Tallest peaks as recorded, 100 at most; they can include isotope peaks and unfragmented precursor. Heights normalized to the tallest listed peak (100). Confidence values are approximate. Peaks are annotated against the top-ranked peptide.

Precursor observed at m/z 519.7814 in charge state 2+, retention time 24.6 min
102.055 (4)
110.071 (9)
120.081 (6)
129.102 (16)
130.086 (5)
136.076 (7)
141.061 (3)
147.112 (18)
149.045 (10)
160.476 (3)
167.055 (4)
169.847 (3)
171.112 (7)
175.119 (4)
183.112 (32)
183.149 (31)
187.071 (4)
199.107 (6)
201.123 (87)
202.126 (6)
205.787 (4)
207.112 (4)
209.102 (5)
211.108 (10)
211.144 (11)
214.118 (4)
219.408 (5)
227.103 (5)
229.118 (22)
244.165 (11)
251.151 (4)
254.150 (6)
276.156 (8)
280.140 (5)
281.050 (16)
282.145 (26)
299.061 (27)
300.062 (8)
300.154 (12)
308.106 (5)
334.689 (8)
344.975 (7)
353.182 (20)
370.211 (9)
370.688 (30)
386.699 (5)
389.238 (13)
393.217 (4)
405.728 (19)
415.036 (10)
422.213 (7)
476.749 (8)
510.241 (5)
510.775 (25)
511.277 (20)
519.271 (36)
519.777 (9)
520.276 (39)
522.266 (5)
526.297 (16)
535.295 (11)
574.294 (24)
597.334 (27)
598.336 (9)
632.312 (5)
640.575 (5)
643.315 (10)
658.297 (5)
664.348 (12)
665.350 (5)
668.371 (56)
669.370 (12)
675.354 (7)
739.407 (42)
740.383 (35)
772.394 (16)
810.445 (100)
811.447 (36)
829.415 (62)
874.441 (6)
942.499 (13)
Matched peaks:
147.112 → y1 +K
276.156 → y2 +E
389.238 → y3 +L
526.297 → y4 +H
597.334 → y5 +A
668.371 → y6 +A
334.689 → y6^2+
739.407 → y7 +A
370.211 → y7^2+
810.445 → y8 +A
405.728 → y8^2+
229.118 → b2 +EV
300.154 → b3 +A
129.102 → y1-H2O
130.086 → y1-NH3
211.108 → b2-H2O
282.145 → b3-H2O
353.182 → b4-H2O
632.312 → b7-H2O
874.441 → b9-H2O
102.055 → a1
201.123 → a2
510.775 → prec-H2O^2+
519.777 → prec^2+
171.112 → int VA
209.102 → int AH
214.118 → int AAA
251.151 → int HL
280.140 → int AAH
110.071 → Imm-H
202.126 → a2 iso1
511.277 → prec-H2O^2+ iso1
598.336 → y5 iso1
669.370 → y6 iso1
811.447 → y8 iso1
Putative IDs:
- EVAAAAHLEK - 0.99
Chemical formula: C45H75N13O15 | Share of listed intensity explained: 54% | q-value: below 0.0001 | Observed mass: 1037.548 Da | Order not fixed by the main ion series: E1-V2

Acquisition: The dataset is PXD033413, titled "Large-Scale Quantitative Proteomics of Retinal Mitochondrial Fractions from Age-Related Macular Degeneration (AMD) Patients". The sample was taken from Homo sapiens. Experimental condition: material: retinal pigment epithelium, organelle-enriched fraction; clinical group: no AMD (Minnesota Grading System stage 1). Proteolysis: trypsin. Instrument | Orbitrap Fusion Lumos.